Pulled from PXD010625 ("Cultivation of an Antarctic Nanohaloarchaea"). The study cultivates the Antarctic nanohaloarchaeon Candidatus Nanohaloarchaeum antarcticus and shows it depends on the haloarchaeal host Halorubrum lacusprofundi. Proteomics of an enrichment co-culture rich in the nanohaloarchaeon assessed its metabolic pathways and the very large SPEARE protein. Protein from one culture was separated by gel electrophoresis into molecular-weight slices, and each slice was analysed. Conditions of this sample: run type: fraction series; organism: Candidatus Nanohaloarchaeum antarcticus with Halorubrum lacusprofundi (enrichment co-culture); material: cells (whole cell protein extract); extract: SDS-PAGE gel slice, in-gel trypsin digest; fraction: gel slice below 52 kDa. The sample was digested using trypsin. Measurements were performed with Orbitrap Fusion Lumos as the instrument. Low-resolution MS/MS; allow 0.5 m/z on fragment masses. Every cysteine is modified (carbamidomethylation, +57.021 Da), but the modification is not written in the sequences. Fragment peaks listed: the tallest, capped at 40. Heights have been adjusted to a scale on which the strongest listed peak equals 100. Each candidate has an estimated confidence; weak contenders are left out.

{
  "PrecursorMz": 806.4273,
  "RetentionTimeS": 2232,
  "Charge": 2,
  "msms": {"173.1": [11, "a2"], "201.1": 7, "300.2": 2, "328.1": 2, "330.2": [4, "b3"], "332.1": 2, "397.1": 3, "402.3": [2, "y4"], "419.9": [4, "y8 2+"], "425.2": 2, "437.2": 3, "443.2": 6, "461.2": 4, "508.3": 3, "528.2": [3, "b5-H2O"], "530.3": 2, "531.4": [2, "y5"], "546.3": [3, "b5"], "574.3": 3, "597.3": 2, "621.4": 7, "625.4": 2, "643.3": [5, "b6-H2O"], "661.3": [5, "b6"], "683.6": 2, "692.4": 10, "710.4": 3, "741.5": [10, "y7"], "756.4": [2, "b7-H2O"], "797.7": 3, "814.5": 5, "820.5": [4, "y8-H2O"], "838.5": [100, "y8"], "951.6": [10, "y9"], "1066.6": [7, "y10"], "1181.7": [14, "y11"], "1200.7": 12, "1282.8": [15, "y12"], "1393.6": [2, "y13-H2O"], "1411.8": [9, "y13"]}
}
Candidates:
* SIETDDLPPLEALAK, 0.99
Formula: C71H118N16O26 | Calculated monoisotopic mass: 1610.8403 Da | Intensity explained: 72% | Bond coverage: 9 of 14 | Measured neutral mass: 1610.840 Da | Order taken from the database: S1-I2, P9-L10, A12-K15